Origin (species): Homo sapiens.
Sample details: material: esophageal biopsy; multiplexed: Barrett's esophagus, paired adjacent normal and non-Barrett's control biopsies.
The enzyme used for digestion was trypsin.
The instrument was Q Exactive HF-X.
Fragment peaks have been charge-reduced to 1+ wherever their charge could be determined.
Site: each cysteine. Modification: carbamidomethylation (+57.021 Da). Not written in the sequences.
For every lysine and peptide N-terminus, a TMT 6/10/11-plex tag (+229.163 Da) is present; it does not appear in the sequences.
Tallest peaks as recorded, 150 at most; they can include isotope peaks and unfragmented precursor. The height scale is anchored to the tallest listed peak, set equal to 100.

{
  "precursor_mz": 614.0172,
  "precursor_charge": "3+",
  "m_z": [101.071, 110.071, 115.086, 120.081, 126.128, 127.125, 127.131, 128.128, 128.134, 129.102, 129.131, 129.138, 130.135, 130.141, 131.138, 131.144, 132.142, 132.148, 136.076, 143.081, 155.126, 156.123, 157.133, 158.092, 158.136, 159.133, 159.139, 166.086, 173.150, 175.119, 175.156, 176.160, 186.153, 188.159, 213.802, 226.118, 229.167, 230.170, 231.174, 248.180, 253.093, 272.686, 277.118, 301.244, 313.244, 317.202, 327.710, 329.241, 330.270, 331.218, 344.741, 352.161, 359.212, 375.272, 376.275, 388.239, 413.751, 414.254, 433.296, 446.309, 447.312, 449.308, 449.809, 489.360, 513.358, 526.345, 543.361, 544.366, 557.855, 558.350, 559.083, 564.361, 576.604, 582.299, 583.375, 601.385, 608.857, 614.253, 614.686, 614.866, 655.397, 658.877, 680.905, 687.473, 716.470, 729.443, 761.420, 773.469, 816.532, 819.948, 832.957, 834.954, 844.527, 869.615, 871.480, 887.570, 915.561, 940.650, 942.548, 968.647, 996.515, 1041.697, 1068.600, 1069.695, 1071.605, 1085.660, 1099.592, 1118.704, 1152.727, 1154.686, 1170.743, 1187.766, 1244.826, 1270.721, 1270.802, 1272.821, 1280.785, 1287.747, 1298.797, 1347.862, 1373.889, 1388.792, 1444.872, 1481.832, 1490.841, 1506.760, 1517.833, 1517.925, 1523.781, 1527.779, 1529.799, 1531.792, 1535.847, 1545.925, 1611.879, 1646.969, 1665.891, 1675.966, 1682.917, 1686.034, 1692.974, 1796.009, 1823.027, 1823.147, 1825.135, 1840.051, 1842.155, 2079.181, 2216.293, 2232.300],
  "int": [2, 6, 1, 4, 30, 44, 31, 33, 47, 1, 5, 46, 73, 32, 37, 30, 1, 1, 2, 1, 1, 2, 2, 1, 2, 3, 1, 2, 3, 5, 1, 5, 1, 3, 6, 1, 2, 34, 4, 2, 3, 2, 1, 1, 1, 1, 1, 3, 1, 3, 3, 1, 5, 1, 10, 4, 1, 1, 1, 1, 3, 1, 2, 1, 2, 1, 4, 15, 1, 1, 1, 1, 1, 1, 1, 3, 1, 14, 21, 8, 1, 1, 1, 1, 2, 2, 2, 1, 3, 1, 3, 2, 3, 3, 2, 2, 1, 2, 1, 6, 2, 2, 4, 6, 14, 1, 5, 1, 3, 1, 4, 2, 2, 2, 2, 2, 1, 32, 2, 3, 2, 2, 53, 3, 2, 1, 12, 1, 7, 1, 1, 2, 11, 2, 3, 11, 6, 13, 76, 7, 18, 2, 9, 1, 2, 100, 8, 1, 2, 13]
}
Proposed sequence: EKQAKGDTEF
Probability: 0.90
Modifications: only the fixed ones | Calculated mass: 1839.0347 Da | Bonds covered: 8 of 9 | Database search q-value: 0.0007 | Protein match: Calcyclin-binding protein (CACYBP, Q9HB71) | Position in protein: 219-228 | Species: Homo sapiens | Neutral mass: 1839.030 Da | Order not shown by the fragments: G6-D7
Annotated peaks:
  166.086 y1+ +F
  996.515 y7+
  1481.832 y9+ +KQ
  359.212 b1+ +E
  716.470 b2+ +K
  844.527 b3+ +Q
  915.561 b4+ +A
  1272.821 b5+ +K
  1444.872 b7+ +GD
  1545.925 b8+ +T
  773.469 b8++
  277.118 y2-H2O+
  414.254 b3-NH3++
  331.218 a1+
  816.532 a3+
  887.570 a4+
  1244.826 a5+
  1517.925 a8+
  101.071 immonium Q
  120.081 immonium F
  230.170 cleaved tag
  126.128 reporter
  127.125 reporter
  127.131 reporter
  128.128 reporter
  128.134 reporter
  129.131 reporter
  129.138 reporter
  130.135 reporter
  130.141 reporter
  131.138 reporter
  131.144 reporter
  132.142 reporter 13C
  132.148 reporter 13C
  231.174 cleaved tag 13C